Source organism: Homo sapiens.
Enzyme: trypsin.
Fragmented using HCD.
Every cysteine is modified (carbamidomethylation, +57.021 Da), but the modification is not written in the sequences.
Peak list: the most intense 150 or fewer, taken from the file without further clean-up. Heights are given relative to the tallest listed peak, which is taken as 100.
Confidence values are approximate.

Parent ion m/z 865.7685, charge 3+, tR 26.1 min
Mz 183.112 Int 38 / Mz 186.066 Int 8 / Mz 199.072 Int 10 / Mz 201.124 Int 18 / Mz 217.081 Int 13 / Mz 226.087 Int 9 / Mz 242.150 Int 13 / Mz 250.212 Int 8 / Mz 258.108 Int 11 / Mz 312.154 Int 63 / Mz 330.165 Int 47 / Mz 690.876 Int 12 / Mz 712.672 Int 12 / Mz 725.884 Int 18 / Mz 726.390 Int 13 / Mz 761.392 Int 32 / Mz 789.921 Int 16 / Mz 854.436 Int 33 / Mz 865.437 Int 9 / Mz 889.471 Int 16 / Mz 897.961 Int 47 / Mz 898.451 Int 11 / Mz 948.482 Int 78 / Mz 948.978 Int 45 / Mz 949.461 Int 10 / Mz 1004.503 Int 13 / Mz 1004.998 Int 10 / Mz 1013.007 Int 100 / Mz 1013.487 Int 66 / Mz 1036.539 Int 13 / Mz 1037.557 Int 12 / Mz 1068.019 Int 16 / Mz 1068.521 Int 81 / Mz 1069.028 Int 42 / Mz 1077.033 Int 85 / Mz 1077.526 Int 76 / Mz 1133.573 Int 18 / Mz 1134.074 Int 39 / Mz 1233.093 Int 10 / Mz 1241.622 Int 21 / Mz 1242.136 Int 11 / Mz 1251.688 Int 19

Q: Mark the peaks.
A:
ion	m/z
y6+	761.392
y7+	889.471
y8+	1036.539
y10+	1251.688
y12++	725.884
y13++	789.921
y14++	854.436
y15++	897.961
y16++	948.482
y17++	1013.007
y18++	1077.033
y19++	1133.573
y21++	1241.622
b2+	201.124
b3+	330.165
y17-NH3++	1004.503
y18-H2O++	1068.019
y18-NH3++	1068.521
y21-NH3++	1233.093
b2-H2O+	183.112
b3-H2O+	312.154
internal SE-H2O	199.072
internal SE	217.081
internal LQ	242.150
internal QE	258.108
y12++ iso1	726.390
y16++ iso1	948.978
y17-NH3++ iso1	1004.998
y18-NH3++ iso1	1069.028
y18++ iso1	1077.526
y19++ iso1	1134.074

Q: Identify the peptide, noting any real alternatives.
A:
#1 LSELQETSEQAQSKFKSEKQNR (confidence 0.99)

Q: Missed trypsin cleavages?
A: Count: 3. Location: after K14, K16 and K19.

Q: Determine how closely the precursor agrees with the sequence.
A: -3.8 ppm, based on a calculated m/z of 865.7718.

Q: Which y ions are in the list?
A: y6, y7, y8, y10, y12, y13, y14, y15, y16, y17, y18, y19 and y21.